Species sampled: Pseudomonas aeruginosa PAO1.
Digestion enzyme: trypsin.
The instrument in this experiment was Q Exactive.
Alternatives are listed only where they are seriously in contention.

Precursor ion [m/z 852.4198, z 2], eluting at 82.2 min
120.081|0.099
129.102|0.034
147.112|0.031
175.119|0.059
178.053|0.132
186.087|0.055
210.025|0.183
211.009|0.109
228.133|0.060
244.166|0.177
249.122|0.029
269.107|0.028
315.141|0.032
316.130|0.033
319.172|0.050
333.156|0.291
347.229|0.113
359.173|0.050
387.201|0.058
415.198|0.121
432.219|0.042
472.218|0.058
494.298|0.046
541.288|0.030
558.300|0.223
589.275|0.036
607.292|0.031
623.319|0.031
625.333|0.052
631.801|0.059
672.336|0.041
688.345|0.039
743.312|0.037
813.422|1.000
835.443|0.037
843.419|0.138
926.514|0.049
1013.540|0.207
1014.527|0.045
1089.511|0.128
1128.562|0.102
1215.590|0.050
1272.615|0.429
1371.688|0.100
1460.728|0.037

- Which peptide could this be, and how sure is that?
  QGFVGSDSLPGTPAAGSR
Match confidence: confident, 99%

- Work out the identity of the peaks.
  m/z 120.081: immonium F
m/z 175.119: y1
m/z 186.087: b2
m/z 315.141: b3-H2O
m/z 316.130: b3-NH3
m/z 319.172: y3
m/z 333.156: b3
m/z 415.198: b4-NH3
m/z 432.219: b4
m/z 472.218: b5-NH3
m/z 558.300: y6
m/z 813.422: y9
m/z 843.419: precursor-H2O^2
m/z 926.514: y10
m/z 1013.540: y11
m/z 1128.562: y12
m/z 1215.590: y13
m/z 1272.615: y14
m/z 1371.688: y15